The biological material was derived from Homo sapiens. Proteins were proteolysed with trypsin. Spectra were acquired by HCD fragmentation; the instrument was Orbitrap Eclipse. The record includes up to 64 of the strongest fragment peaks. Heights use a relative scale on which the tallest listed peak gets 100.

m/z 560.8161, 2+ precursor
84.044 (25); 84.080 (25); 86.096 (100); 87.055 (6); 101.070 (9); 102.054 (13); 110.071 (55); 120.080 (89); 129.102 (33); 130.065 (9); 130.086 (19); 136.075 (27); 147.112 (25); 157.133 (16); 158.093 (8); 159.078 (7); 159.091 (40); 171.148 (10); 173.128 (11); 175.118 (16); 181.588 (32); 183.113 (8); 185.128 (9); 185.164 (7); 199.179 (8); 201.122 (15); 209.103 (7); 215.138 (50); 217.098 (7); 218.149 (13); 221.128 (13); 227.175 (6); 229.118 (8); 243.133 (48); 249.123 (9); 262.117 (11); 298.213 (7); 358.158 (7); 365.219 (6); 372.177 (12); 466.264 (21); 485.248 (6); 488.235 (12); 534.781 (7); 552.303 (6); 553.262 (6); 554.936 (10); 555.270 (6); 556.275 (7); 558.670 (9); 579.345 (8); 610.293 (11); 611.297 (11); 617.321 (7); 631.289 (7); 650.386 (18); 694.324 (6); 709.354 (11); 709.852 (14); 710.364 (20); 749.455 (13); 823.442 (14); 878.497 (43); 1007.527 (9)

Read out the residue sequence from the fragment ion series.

Taking the precursor at m/z 560.8161 with its charge of 2+, we get a neutral mass of 1119.618 Da.

Starting from water plus a proton (19.018), the y series reads from the C-terminus:
y1 147.112: +128.094 = K
y2 218.149: +71.037 = A
y3 365.219: +147.070 = F
y4 466.264: +101.045 = T
y5 579.345: +113.081 = L/I
y6 650.386: +71.041 = A
y7 749.455: +99.069 = V
y8 878.497: +129.042 = E
y9 1007.527: +129.030 = E
Taking the last y ion from MH+ leaves 113.10 = L/I

The b series is read from the N-terminus and starts from a proton (1.007):
b2 243.133: +242.126 = a gap that may be E + L/I, or K + N (this step gives no order)
b3 372.177: +129.044 = E

For the matched peptide, LEEVAITFAK, the calculated mass is 1119.618 Da. Caveat: nothing in these steps tells L from I.

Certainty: 0.99
Annotated peaks:
* 84.044 = immonium E-H2O
* 84.080 = immonium K-NH3
* 86.096 = immonium L/I
* 102.054 = immonium E
* 120.080 = immonium F
* 129.102 = y_1-H2O
* 130.086 = y_1-NH3
* 147.112 = y_1
* 157.133 = int. AI-CO
* 185.128 = int. AI
* 201.122 = y_2-NH3
* 215.138 = a_2
* 218.149 = y_2
* 221.128 = int. TF-CO
* 229.118 = int. EV
* 243.133 = b_2
* 249.123 = int. TF
* 358.158 = int. EEV
* 365.219 = y_3
* 372.177 = b_3
* 466.264 = y_4
* 552.303 = p-NH3²⁺
* 579.345 = y_5
* 650.386 = y_6
* 749.455 = y_7
* 878.497 = y_8
* 1007.527 = y_9